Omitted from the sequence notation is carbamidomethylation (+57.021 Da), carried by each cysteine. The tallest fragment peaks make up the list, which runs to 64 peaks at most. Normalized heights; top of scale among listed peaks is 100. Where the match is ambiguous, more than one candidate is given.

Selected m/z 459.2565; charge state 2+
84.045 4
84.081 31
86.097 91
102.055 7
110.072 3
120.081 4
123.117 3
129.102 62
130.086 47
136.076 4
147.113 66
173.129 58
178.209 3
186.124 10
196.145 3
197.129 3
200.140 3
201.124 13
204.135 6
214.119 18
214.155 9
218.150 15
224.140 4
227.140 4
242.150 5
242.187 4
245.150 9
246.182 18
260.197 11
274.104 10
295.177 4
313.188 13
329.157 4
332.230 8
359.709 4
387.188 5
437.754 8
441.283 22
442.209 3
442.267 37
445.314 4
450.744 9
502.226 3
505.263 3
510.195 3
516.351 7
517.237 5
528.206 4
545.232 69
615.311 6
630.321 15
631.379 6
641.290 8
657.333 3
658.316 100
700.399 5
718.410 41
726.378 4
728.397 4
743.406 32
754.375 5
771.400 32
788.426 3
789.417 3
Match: GVGEW[+15.9949]LIK
Certainty: 95%
Chemical formula: C43H68N10O12; Calculated monoisotopic mass: 916.5018 Da; Matched intensity: 61%; Measured neutral mass: 916.498 Da; Residues whose order the peaks leave open: G1-G3, E4-W5
Identified fragments: y1 147.113, y2 260.197, b3 214.119, b5 545.232, b6 658.316, b7 771.400, y1-NH3 130.086, y2-H2O 242.187, y6-H2O 743.406, a2 129.102, a3 186.124, a5 517.237, a6 630.321, p-NH3 2+ 450.744, internal GEW[+15.9949]L 502.226, E-H2O immonium 84.045, K-NH3 immonium 84.081, L/I immonium 86.097, E immonium 102.055

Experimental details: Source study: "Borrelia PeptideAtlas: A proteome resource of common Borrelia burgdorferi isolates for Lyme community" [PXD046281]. Organism: Borreliella burgdorferi. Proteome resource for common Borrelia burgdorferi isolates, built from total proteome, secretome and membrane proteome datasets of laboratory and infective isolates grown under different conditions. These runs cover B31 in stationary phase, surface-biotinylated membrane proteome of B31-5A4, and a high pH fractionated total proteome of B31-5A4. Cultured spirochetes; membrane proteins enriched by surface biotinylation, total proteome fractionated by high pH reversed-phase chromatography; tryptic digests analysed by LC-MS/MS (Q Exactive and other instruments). Recorded for this sample: run type: fraction series; strain: B31-5A4; extract: total proteome, high pH reversed-phase fractionation; fraction: fraction 6.